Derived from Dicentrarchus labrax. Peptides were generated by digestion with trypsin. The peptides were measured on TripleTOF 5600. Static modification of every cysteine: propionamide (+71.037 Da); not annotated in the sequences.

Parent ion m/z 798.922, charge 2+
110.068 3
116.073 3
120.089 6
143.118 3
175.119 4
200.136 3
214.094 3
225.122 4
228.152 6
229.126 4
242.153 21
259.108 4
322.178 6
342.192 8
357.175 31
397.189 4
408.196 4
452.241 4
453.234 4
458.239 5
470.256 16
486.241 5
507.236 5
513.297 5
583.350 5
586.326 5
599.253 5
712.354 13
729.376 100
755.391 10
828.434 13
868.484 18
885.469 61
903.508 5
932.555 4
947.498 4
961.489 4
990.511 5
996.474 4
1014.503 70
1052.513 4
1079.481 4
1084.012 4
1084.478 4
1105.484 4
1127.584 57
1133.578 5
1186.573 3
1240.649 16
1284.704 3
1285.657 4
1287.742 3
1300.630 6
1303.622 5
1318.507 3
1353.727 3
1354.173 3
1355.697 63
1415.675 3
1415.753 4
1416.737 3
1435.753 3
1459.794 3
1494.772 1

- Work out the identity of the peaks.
  - y1, 175.119
- y5, 729.376
- y6, 828.434
- y7, 885.469
- y8, 1014.503
- y9, 1127.584
- y10, 1240.649
- y11, 1355.697
- b2, 242.153
- b3, 357.175
- b4, 470.256
- b5, 583.350
- b8, 868.484
- y5-17, 712.354
- y8-18, 996.474
- b2-17, 225.122
- b4-17, 453.234

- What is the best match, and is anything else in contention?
  IQDLLEGVPYFFR
Reliability: near certain, 99%

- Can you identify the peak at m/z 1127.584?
  The ion y9 accounts for m/z 1127.584: the last 9 residues (LEGVPYFFR), charge 1+.